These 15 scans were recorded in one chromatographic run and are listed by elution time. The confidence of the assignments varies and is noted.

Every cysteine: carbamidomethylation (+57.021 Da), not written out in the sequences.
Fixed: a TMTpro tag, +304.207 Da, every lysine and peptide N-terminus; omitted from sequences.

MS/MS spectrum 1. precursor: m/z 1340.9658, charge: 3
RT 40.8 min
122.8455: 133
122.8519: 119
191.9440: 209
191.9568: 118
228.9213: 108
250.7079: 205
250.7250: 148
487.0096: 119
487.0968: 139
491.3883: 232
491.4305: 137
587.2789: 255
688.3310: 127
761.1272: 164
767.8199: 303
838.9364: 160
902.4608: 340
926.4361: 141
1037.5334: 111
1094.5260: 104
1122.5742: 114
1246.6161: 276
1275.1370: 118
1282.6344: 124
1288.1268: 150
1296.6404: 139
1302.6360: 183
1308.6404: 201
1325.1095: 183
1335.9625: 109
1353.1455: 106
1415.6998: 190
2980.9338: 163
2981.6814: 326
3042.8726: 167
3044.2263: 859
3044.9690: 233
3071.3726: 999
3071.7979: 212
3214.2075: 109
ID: TQSEESRPQSLQQPATSTTETPAS[+79.9663]PAHTTPQTQN (about even, 55%)
Ion assignments:
902.4608,b13^2
587.2789,y5
1288.1268,b21-NH3^2
926.4361,y8
1296.6404,b21^2
688.3310,y6
1122.5742,b7
1094.5260,y10

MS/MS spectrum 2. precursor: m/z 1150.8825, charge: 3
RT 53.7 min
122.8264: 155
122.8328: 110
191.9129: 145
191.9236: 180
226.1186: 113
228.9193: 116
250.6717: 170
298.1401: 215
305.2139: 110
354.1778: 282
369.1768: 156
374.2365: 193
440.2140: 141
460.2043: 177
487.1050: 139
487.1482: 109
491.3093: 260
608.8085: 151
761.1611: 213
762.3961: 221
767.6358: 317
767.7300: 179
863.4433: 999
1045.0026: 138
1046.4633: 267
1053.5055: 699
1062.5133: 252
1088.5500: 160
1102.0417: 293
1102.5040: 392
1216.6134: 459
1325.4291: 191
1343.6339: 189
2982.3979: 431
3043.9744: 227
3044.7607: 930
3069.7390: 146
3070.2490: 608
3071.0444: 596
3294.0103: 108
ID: AQEETPQQPEAAAAVTT[+79.9663]PVTPAGHSHPETN (about even, 45%); or AQEETPQQPEAAAAVT[+79.9663]TPVTPAGHSHPETN (less likely, 10%)
Too few site-determining ions to place the modification firmly.
Ion assignments for the leading candidate:
863.4433,b5
1216.6134,b8
354.1778,PQQ internal
1046.4633,y10
762.3961,b4
298.1401,PEA internal
1343.6339,y13
460.2043,y4
1088.5500,b7
369.1768,PEAA internal
440.2140,PEAAA internal
226.1186,PAG internal
305.2139,intact tag

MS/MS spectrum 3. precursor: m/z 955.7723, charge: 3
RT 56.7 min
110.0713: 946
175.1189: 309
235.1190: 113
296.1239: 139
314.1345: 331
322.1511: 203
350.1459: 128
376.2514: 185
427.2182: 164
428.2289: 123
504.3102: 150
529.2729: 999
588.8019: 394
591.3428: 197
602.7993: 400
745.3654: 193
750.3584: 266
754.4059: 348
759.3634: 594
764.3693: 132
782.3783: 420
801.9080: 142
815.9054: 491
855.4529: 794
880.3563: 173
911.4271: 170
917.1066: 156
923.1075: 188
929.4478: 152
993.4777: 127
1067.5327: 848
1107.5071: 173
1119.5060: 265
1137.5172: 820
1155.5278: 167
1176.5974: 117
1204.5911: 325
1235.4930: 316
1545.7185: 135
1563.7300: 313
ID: AQSYTPDHPSELPEEPSS[+79.9663]PQER (highly likely, 90%); or AQSYTPDHPSELPEEPS[+79.9663]SPQER (less likely, 10%)
Too few site-determining ions to place the modification firmly.
Cleavages seen: 12 of 21
Ion assignments for the leading candidate:
529.2729,y4
110.0713,immonium H
1067.5327,b7
1137.5172,y10-H3PO4
855.4529,b5
759.3634,b11^2
815.9054,b12^2
782.3783,y7-H3PO4
602.7993,b8^2
754.4059,b4
314.1345,TPD internal
1204.5911,b8
1235.4930,y10
1563.7300,y14-H3PO4
175.1189,y1
750.3584,b11-H2O^2
322.1511,HPS internal
591.3428,b3
923.1075,prec-H3PO4^3
376.2514,b1
880.3563,y7
911.4271,y8-H3PO4
427.2182,PSEL internal
504.3102,b2
296.1239,TPD-H2O internal
350.1459,PDH internal
993.4777,b15^2
1176.5974,a8
235.1190,HP internal

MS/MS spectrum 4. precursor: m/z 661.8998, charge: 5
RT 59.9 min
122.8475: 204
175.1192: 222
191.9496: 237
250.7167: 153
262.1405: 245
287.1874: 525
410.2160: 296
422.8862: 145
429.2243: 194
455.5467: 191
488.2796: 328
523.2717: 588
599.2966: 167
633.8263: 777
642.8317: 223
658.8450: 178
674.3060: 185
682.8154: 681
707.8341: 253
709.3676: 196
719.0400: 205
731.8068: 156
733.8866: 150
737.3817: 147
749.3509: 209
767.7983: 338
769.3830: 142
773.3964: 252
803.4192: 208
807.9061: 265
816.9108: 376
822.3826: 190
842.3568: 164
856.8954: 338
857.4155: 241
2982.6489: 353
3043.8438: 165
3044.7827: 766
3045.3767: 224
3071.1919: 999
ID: NS[+79.9663]LSDDRLETQSLPSRS[+79.9663]PPGT[+79.9663]PNHR (about even, 60%); or NS[+79.9663]LSDDRLETQSLPS[+79.9663]RSPPGT[+79.9663]PNHR (less likely, 15%); or NSLS[+79.9663]DDRLETQSLPSRS[+79.9663]PPGT[+79.9663]PNHR (less likely, 10%)
Too few site-determining ions to place the modification firmly.
Ion assignments for the leading candidate:
682.8154,y12-H3PO4^2
523.2717,y4
816.9108,b12-H3PO4^2
856.8954,b12-H2O^2
488.2796,b2-H3PO4
707.8341,b9^2
773.3964,b11-H3PO4^2
262.1405,y4^2
175.1192,y1
749.3509,b10-H2O^2
803.4192,b5-H3PO4
709.3676,b10-H3PO4^2
429.2243,y8-H3PO4^2
822.3826,b11^2
674.3060,y17^3
658.8450,b9-H3PO4^2
731.8068,y12^2

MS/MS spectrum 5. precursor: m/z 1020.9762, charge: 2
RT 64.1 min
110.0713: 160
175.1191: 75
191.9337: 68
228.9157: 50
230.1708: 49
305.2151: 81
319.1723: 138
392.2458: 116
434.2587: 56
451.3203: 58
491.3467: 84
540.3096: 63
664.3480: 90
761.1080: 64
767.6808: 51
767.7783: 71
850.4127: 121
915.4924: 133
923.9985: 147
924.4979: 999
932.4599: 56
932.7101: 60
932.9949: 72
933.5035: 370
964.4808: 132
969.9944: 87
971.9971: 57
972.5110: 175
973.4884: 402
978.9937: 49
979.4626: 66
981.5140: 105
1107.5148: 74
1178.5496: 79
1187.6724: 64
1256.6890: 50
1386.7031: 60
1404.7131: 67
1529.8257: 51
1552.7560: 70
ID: ETEGEEQAQLLHVS[+79.9663]S (more likely than not, 80%)
Ion assignments:
110.0713,immonium H
850.4127,b5
664.3480,b3
305.2151,intact tag
1178.5496,b8
1107.5148,b7
979.4626,b6
971.9971,prec-H3PO4^2
434.2587,b1

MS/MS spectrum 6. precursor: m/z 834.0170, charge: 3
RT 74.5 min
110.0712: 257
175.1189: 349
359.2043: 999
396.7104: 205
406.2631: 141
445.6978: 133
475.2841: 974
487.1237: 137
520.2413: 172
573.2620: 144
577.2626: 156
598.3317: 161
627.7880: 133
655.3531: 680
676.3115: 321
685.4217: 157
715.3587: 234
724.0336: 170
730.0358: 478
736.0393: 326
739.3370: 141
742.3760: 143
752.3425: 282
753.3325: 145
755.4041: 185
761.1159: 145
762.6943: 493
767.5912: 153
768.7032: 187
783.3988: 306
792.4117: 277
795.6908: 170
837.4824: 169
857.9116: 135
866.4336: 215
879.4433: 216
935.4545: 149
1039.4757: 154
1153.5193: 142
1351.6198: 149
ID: TS[+79.9663]PLTS[+79.9663]PTNCSHGGLS[+79.9663]PSR (highly likely, 90%); or TS[+79.9663]PLT[+79.9663]SPTNCSHGGLS[+79.9663]PSR (less likely, 5%)
Too few site-determining ions to place the modification firmly.
Cleavages seen: 7 of 18
Ion assignments for the leading candidate:
359.2043,y3
475.2841,b2-H3PO4
655.3531,y7-H3PO4
175.1189,y1
676.3115,y13-H3PO4^2
783.3988,b4
792.4117,y8-H3PO4
110.0712,immonium H
879.4433,y9-H3PO4
866.4336,b5-H2O
396.7104,y8-H3PO4^2
755.4041,a4
520.2413,y10-H3PO4^2
598.3317,y6-H3PO4
685.4217,b4-H3PO4
577.2626,y11-H3PO4^2
1039.4757,y10-H3PO4
1351.6198,y13-H3PO4
753.3325,y7
573.2620,b2
1153.5193,y11-H3PO4
406.2631,b1
445.6978,y8^2
627.7880,y12-H3PO4^2

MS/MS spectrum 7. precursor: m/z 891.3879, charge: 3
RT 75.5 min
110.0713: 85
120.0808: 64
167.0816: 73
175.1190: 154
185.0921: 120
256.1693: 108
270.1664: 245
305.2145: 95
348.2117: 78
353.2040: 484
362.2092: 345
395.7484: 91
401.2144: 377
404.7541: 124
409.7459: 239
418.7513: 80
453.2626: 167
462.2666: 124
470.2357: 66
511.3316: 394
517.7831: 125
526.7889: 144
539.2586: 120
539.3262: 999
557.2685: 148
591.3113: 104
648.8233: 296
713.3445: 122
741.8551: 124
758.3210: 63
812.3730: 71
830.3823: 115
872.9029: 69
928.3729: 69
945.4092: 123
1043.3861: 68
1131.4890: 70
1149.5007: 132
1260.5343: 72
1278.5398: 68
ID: PHPSISEEDEGFDCLSS[+79.9663]PER (almost certain, 98%)
Cleavages seen: 13 of 19
Ion assignments:
539.3262,b2
353.2040,b4-H2O^2
511.3316,a2
401.2144,y3
362.2092,b4^2
648.8233,b9^2
270.1664,b2^2
409.7459,b5-H2O^2
453.2626,b6-H2O^2
175.1190,y1
557.2685,y5-H3PO4
526.7889,b7^2
1149.5007,y10-H3PO4
517.7831,b7-H2O^2
462.2666,b6^2
741.8551,b11^2
945.4092,y8-H3PO4
713.3445,b10^2
185.0921,PS internal
830.3823,y7-H3PO4
591.3113,b8^2
305.2145,intact tag
110.0713,immonium H
418.7513,b5^2
167.0816,PS-H2O internal
872.9029,b13^2
1043.3861,y8
1278.5398,y11-H3PO4
470.2357,y4-H3PO4
120.0808,immonium F

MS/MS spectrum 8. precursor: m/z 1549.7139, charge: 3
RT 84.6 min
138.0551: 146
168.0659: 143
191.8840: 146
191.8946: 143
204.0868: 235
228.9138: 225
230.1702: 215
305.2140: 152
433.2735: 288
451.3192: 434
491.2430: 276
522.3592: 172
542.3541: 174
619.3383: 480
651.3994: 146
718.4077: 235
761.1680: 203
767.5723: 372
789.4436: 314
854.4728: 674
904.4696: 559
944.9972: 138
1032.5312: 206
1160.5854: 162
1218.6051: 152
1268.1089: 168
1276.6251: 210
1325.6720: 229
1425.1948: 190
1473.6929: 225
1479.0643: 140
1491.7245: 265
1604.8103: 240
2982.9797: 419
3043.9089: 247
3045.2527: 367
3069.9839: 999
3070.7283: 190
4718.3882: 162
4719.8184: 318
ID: QADVADQQTTELPAENGETENQS[+79.9663]PAS[+79.9663]EEEKEAK selected as M+1 (more likely than not, 70%); or QADVADQQTTELPAENGET[+79.9663]ENQSPAS[+79.9663]EEEKEAK selected as M+1 (less likely, 10%); or QADVADQQTTELPAEN[+0.9840]GET[+79.9663]ENQS[+79.9663]PASEEEKEAK (less likely, 5%)
Ion assignments for the leading candidate:
854.4728,y10-H3PO4^2
904.4696,b6
619.3383,b3
451.3192,y1
789.4436,b5
433.2735,b1
1491.7245,b11
1604.8103,b12
718.4077,b4
1032.5312,b7
542.3541,y4^2
522.3592,y2
1160.5854,b8
305.2140,intact tag
651.3994,y3

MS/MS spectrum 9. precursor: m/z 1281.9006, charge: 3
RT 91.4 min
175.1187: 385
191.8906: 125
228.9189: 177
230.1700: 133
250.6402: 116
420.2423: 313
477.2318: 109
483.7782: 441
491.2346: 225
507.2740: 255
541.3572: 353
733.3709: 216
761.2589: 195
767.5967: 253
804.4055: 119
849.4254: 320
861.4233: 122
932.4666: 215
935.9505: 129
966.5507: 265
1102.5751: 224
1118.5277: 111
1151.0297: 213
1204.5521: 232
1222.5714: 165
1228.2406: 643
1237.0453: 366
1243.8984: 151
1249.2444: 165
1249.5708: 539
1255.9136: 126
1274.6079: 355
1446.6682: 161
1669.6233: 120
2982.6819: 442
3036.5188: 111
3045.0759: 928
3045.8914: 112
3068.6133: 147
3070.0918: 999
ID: DSPEAGAGLGN[+0.9840]GDM[+15.9949]GPEGDLGATGGCDGELGS[+79.9663]PLRR (highly likely, 90%)
Cleavages seen: 11 of 35
Ion assignments:
1249.5708,prec-H3PO4^3 iso1
483.7782,y9-H3PO4^2
175.1187,y1
1274.6079,b11
541.3572,y4
849.4254,y17-H3PO4^2
420.2423,b1
966.5507,y9-H3PO4
507.2740,b2
1102.5751,b9
733.3709,b4
932.4666,b7
1249.2444,prec-H3PO4^3
1446.6682,b13
861.4233,b6
804.4055,b5

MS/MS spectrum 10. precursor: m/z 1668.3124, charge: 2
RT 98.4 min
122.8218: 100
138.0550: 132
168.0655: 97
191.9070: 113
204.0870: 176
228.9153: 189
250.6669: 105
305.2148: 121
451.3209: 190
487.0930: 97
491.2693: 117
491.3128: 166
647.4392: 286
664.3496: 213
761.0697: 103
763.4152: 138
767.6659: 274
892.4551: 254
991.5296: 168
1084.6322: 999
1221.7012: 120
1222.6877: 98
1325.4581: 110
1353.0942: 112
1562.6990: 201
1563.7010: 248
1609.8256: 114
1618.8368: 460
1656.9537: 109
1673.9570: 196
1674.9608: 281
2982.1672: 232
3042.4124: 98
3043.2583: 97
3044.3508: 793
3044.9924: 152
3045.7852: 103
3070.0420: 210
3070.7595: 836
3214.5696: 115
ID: TEEVEVES[+79.9663]EEDPILEHPPENPVK selected as M+2 (highly likely, 90%)
Cleavages seen: 9 of 22
Ion assignments:
1084.6322,y7
647.4392,y3
1674.9608,y12 iso1
892.4551,b5
1563.7010,b11-H3PO4 iso1
664.3496,b3
1562.6990,b11-H3PO4
1673.9570,y12
451.3209,y1
991.5296,b6
763.4152,b4
305.2148,intact tag
1221.7012,y8

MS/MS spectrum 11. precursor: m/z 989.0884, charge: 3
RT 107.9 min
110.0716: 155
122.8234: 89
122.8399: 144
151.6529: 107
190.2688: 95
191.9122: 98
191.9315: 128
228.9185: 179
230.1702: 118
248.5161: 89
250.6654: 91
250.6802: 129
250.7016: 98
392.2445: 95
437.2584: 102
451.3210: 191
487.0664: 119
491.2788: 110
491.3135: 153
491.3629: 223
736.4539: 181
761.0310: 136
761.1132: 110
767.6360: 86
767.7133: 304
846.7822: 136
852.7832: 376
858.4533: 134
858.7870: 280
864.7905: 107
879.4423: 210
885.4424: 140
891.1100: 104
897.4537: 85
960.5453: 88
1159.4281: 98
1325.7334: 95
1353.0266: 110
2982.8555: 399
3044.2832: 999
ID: SIQGS[+79.9663]S[+79.9663]TS[+79.9663]SSAS[+79.9663]STLSHGEVK (less likely, 10%); or SIQGS[+79.9663]S[+79.9663]TS[+79.9663]SS[+79.9663]ASSTLSHGEVK (less likely, 5%); or SIQGS[+79.9663]S[+79.9663]TS[+79.9663]S[+79.9663]SASSTLSHGEVK (less likely, 5%); or SIQGS[+79.9663]S[+79.9663]TS[+79.9663]SSASS[+79.9663]TLSHGEVK (less likely, 5%)
Too few site-determining ions to place the modification firmly.
Ion assignments for the leading candidate:
451.3210,y1
736.4539,y4
110.0716,immonium H
437.2584,y5^2
392.2445,b1
960.5453,y6

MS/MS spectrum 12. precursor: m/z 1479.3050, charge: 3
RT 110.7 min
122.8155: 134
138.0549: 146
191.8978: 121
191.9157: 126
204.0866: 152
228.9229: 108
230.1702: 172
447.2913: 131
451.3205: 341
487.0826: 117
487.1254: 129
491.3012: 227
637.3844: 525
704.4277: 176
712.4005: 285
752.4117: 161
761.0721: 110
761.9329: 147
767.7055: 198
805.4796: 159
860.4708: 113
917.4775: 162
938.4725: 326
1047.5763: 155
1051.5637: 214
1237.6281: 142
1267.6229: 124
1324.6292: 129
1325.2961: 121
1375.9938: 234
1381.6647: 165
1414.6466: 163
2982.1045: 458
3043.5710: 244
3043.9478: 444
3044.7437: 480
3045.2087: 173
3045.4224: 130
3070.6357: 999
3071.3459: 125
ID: KLEEGEEVSGS[+79.9663]DIS[+79.9663]GS[+79.9663]EEDDEEGELGEDGEK (less likely, 30%); or KLEEGEEVS[+79.9663]GS[+79.9663]DIS[+79.9663]GSEEDDEEGELGEDGEK (less likely, 20%); or KLEEGEEVS[+79.9663]GS[+79.9663]DISGS[+79.9663]EEDDEEGELGEDGEK (less likely, 20%); or KLEEGEEVS[+79.9663]GSDIS[+79.9663]GS[+79.9663]EEDDEEGELGEDGEK (less likely, 15%)
Too few site-determining ions to place the modification firmly.
Ion assignments for the leading candidate:
637.3844,y3
451.3205,y1
938.4725,y6
712.4005,b7^2
1051.5637,y7
752.4117,y4
761.9329,b8^2
1237.6281,y9

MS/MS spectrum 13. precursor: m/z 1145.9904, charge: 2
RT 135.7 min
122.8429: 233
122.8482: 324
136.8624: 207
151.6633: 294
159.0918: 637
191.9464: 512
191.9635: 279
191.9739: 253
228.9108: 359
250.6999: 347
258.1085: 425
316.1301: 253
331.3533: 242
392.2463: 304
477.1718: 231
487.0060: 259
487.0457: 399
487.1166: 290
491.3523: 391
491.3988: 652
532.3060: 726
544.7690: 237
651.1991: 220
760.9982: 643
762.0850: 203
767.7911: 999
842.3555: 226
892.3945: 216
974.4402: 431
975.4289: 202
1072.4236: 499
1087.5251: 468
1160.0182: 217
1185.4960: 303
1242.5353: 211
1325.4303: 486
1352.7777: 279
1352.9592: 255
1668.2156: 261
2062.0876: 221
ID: SAS[+79.9663]PDDDLGSSNWEAADLG (highly likely, 90%)
Cleavages seen: 5 of 18
Ion assignments:
532.3060,b3-H3PO4
159.0918,immonium W
1072.4236,b7
1087.5251,b8-H3PO4
974.4402,b7-H3PO4
258.1085,AAD internal
392.2463,b1
1185.4960,b8
842.3555,b5
1242.5353,b9

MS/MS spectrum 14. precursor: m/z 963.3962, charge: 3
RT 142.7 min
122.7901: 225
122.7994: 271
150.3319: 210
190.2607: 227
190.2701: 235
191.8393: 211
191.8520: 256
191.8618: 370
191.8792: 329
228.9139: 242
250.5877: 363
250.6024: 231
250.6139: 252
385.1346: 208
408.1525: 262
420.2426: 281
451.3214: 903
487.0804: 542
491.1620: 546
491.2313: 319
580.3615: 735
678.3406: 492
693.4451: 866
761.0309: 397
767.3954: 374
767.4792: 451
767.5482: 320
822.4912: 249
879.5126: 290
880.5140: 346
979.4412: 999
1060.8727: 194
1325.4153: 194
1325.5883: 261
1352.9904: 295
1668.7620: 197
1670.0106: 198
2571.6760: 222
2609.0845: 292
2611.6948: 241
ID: DSGNWDTS[+79.9663]GS[+79.9663]ELS[+79.9663]EGELEK (about even, 45%); or DSGNWDT[+79.9663]S[+79.9663]GSELS[+79.9663]EGELEK (less likely, 20%); or DSGNWDT[+79.9663]SGS[+79.9663]ELS[+79.9663]EGELEK (less likely, 15%); or DSGNWDT[+79.9663]S[+79.9663]GS[+79.9663]ELSEGELEK (less likely, 5%)
Too few site-determining ions to place the modification firmly.
Ion assignments for the leading candidate:
979.4412,b6
451.3214,y1
693.4451,y3
580.3615,y2
678.3406,b4
879.5126,y5
420.2426,b1
822.4912,y4

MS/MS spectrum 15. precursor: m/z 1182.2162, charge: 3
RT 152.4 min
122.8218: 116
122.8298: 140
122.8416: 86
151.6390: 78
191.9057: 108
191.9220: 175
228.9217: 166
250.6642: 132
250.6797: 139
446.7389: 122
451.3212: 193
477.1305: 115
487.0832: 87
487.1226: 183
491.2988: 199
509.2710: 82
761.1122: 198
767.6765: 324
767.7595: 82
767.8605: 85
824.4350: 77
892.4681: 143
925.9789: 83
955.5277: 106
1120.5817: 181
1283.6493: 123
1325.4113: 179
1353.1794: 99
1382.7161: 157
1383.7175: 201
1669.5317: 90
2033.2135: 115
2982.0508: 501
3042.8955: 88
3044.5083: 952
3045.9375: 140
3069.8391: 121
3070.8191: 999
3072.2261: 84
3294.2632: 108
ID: TEATQGLDYVPS[+79.9663]AGTIS[+79.9663]PTSS[+79.9663]LEEDK (less likely, 10%); or TEATQGLDYVPSAGTIS[+79.9663]PTS[+79.9663]S[+79.9663]LEEDK (less likely, 10%); or TEATQGLDYVPS[+79.9663]AGTIS[+79.9663]PTS[+79.9663]SLEEDK (less likely, 10%)
Too few site-determining ions to place the modification firmly.
Ion assignments for the leading candidate:
1383.7175,b10 iso1
451.3212,y1
1120.5817,b8
1382.7161,b10
892.4681,b6
1283.6493,b9
824.4350,y4

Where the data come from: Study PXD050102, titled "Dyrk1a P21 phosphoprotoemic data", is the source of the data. The sample was prepared from Mus musculus. The study characterises knock-in mice carrying a human autism-linked Dyrk1a frameshift mutation (I48K) and tests whether early chronic lithium treatment rescues their phenotypes. Whole-brain phospho-proteomes were compared between wild-type and mutant mice, vehicle- or lithium-treated, at postnatal day 21. Only two fraction runs are deposited, so each run likely holds several conditions. Whole brains snap-frozen, trypsin-digested, fractionated by solid-phase extraction; phosphopeptides enriched by site-specific antibody immunoaffinity (protein A beads); LC-MS/MS on Orbitrap Fusion. Sample details: material: whole brain; time: postnatal day 21; extract: phosphopeptide immunoaffinity enrichment. enzyme=trypsin. Note that the data were acquired on Orbitrap Fusion with HCD fragmentation.